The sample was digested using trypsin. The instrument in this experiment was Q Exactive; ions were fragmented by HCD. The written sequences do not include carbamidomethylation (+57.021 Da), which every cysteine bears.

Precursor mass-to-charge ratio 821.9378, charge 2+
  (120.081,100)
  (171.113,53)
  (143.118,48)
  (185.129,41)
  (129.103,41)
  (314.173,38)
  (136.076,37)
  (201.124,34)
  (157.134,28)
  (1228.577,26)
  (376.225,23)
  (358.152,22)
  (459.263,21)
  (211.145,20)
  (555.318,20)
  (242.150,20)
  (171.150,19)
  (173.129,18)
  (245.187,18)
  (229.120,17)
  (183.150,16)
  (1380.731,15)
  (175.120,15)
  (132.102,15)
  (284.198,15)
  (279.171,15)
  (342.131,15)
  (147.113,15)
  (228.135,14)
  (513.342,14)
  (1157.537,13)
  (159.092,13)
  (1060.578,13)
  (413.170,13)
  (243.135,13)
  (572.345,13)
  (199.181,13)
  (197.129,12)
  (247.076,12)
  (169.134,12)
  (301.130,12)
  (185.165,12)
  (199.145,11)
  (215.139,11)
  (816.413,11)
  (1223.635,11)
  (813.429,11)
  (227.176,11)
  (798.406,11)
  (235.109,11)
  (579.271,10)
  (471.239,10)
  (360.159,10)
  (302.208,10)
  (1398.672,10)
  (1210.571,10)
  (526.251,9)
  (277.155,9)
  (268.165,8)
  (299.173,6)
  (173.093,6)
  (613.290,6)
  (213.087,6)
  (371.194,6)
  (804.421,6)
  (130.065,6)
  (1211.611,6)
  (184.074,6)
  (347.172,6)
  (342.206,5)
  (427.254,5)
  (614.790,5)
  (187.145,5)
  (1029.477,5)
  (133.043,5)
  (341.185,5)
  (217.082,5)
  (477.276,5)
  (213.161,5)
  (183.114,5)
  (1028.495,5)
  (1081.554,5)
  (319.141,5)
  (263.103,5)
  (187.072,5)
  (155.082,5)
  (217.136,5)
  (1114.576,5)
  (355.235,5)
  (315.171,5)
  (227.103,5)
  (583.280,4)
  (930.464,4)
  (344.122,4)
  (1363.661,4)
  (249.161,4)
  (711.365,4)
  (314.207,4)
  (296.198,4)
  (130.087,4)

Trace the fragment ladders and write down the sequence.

Precursor: m/z 821.9378; charge: 2+; neutral mass: 1641.861 Da.

y ions read from the C-terminal end; the starting point is water plus a proton (19.018):
y1 132.102: +113.084 = L/I
y2 245.187: +113.085 = L/I
y3 302.208: +57.021 = G
What is left from the last y ion to MH+: 1340.66 = residues left unassigned

b ladder, starting at 1.007 for a proton, read from the N-terminus:
b2 185.129: +184.122 = a gap that could be A + L/I
b3 314.173: +129.044 = E
b4 427.254: +113.081 = L/I
b5 555.318: +128.064 = Q
b? 816.413: +261.095 = a gap that could be C(+57.02) + T, or F + N, or M(+15.99) + N
b? 1028.495: +212.082 = a gap that could be D + P
b? 1157.537: +129.042 = E
b? 1228.577: +71.040 = A
b? 1398.672: +170.095 = a gap that could be A + V, or G + L/I
Beyond the last b ion, up to the whole peptide (MH+, less water): 226.19 = tentatively L/I + L/I

Across the two ladders, b 1228.577 to the complement of y 302.208: 113.09 = L/I

These singly charged ions give only part of the sequence: {184.122}ELQ{261.095}{212.082}EALGLL. I and L are not distinguished.

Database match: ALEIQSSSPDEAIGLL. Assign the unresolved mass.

184.122 Da is AL, whose residues add up to 184.121.
261.095 Da is SSS, whose residues add up to 261.096.
212.082 Da is PD, whose residues add up to 212.080.
Peptide mass: 1641.846 Da (calculated).

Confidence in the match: very strong, 99%
Ions assigned:
132.10  y1+
157.13  a2+
185.13  b2+
227.18  y2-H2O+
242.15  internal-AIG
245.19  y2+
284.20  y3-H2O+
302.21  y3+
314.17  b3+
342.13  internal-PDE
355.24  internal-AIGL
371.19  internal-EIQ
413.17  internal-PDEA
427.25  b4+
526.25  internal-PDEAI
555.32  b5+
711.37  b7-H2O+
798.41  b8-H2O+
816.41  b8+
1028.50  b10+
1157.54  b11+
1210.57  b12-H2O+
1228.58  b12+
1398.67  b14+